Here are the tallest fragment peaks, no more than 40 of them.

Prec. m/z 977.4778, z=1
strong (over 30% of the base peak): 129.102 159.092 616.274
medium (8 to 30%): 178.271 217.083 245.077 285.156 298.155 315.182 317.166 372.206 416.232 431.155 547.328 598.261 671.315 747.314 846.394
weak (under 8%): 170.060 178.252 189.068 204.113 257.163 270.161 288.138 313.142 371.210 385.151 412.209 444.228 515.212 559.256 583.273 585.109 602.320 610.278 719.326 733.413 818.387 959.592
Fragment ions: 547.33 [y5], 733.41 [y6], 245.08 [b2], 431.16 [b3], 559.26 [b4], 616.27 [b5], 747.31 [b6], 846.39 [b7], 598.26 [b5-H2O], 217.08 [a2], 818.39 [a7], 189.07 [internal-GM], 288.14 [internal-GMV], 315.18 [internal-WK], 317.17 [internal-KGM], 372.21 [internal-WKG], 416.23 [internal-KGMV], 444.23 [internal-EWK], 159.09 [W immonium]
ID: DEWKGMVL
Match confidence: firm
Elemental formula: C44H68N10O13S | Calculated monoisotopic mass: 976.4688 Da | Precursor mass error: +1.8 ppm | Intensity explained: 67% | Bonds covered: 6 of 7 | Protein: Spindlin-4 (SPIN4, Q56A73) | Residues: 135-142 | Organism: Homo sapiens

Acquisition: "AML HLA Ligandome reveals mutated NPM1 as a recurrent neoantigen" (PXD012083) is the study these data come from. The sample was sourced from Homo sapiens. Experimental condition: clinical group: acute myeloid leukemia; extract: HLA-bound peptides (immunoprecipitation). These are peptides measured without any protease digest. The experiment used HCD for fragmentation.